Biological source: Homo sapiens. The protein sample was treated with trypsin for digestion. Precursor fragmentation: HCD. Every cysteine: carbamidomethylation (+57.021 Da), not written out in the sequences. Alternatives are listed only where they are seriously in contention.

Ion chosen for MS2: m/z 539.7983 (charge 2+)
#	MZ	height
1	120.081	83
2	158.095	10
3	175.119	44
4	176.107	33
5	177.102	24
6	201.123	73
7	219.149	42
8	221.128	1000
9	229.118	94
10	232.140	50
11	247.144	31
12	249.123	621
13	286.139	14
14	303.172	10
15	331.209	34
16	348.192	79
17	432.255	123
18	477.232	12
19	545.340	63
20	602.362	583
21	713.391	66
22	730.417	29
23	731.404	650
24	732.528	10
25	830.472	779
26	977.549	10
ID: TFVQ(+0.98)GLTVGR
How sure: 99%
Alternative assignments: none
Modifications: deamidation on Q4; Molecular formula: C48H79N13O15; Mass error: +0.2 ppm; Share of listed intensity explained: 97%; Backbone bonds with an ion: 9 of 9; Source protein: Glypican-6 (GPC6, Q9Y625); Position in protein: 220-229; Organism: Homo sapiens; Precursor neutral mass: 1077.582 Da; Order not shown by the fragments: none
Fragment ions: 175.119 y1 +R, 232.140 y2 +G, 331.209 y3 +V, 432.255 y4 +T, 545.340 y5 +L, 602.362 y6 +G, 731.404 y7 +Q(+0.98), 830.472 y8 +V, 977.549 y9 +F, 249.123 b2 +TF, 348.192 b3 +V, 477.232 b4 +Q(+0.98), 713.391 y7-H2O, 221.128 a2, 201.123 internal-TV, 219.149 internal-FV-CO, 229.118 internal-VQ(+0.98), 247.144 internal-FV, 286.139 internal-VQ(+0.98)G, 120.081 imm. F